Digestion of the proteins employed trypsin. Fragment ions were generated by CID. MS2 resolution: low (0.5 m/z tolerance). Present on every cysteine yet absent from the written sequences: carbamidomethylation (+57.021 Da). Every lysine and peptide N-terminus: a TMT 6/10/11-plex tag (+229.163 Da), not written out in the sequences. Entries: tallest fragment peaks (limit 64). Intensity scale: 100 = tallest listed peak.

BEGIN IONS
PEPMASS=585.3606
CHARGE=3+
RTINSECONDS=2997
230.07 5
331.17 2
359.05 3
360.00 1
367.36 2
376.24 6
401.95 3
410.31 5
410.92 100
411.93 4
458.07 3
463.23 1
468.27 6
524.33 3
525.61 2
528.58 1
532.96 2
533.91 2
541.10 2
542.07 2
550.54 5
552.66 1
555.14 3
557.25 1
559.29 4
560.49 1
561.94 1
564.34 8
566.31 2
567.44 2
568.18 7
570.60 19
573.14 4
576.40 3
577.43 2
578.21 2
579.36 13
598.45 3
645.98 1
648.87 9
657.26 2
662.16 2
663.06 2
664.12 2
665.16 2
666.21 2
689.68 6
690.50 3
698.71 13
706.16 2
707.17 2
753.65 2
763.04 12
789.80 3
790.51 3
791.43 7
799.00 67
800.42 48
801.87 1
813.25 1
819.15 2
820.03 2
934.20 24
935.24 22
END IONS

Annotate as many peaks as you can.
y1 +K	376.24
y3++ +SK	410.92
y6++ +FLD	598.45
y7++ +T	648.87
y8++ +V	698.71
b2 +EV	458.07
b3 +T	559.29
b4 +F	706.16
b6 +LD	934.20
precursor-H2O+++	579.36

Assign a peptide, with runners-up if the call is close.
1. EVTFLDSKK 0.99

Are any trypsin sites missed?
No cut occurred after K8, so the count is 1.

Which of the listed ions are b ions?
b2, b3, b4 and b6.

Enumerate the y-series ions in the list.
y1, y3, y6, y7 and y8.